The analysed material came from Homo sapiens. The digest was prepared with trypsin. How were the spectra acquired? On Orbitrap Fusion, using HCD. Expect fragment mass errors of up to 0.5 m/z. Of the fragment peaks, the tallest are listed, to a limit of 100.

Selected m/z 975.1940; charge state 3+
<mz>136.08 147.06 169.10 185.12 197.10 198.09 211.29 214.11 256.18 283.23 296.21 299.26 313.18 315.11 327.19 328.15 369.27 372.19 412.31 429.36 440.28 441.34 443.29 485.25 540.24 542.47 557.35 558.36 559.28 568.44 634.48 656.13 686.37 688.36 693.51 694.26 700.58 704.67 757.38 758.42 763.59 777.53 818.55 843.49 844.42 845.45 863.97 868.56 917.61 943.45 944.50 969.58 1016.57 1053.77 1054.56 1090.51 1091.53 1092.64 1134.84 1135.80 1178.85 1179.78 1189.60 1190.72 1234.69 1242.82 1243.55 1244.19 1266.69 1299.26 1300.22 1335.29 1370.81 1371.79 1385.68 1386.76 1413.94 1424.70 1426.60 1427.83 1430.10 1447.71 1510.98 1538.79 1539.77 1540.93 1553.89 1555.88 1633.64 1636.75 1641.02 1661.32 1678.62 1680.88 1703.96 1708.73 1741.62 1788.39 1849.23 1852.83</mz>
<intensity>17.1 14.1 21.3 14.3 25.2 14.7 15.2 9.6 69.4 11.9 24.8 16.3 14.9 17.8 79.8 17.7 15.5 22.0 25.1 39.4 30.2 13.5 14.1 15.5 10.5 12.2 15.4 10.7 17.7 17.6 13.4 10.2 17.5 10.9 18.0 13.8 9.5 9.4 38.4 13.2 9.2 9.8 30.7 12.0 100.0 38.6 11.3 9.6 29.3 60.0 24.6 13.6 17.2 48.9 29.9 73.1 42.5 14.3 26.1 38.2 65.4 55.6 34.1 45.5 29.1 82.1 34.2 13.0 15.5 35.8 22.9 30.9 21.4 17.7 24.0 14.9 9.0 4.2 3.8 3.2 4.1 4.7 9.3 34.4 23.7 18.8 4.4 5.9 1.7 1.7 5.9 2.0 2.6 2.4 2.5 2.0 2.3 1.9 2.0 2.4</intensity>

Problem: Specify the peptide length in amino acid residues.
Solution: The peptide is 29 residues long.

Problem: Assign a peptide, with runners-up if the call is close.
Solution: AALALQSYPRPTTPAPVVFVSAEQGGPAK
How sure: near certain

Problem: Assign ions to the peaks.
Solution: immonium Y 136.08 | y1 147.06 | b3 256.18 | y3 315.11 | b4 327.19 | y4 372.19 | a5 or y5-NH3 412.31 | y5 429.36 | b5 440.28 | y6-NH3 540.24 | y6 557.35 | b6 568.44 | y7 686.37 | y14++ 693.51 | y8 757.38 | y8 iso1 758.42 | y16++ 777.53 | b16++ 818.55 | y9 844.42 | y9 iso1 845.45 | b18++ 917.61 | y10 943.45 | y10 iso1 944.50 | parent-H2O+++ 969.58 | y21++ 1053.77 | y11 1090.51 | y11 iso1 1091.53 | y23++ 1178.85 | y12 1189.60 | y24++ 1242.82 | y25++ 1299.26 | b13 1370.81 | b13 iso1 1371.79 | y14 1385.68 | y14 iso1 1386.76 | y28++ 1426.60 | b15 1538.79 | b15 iso1 1539.77 | y16 1553.89 | y19 1852.83

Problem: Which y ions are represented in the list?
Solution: y1, y3, y4, y5, y6, y7, y8, y9, y10, y11, y12, y14, y16, y19, y21, y23, y24, y25 and y28.

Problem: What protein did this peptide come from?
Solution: F-box only protein 46 (FBXO46, Q6PJ61), residues 183 to 211.

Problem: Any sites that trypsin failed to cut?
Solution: Missed cleavages: none.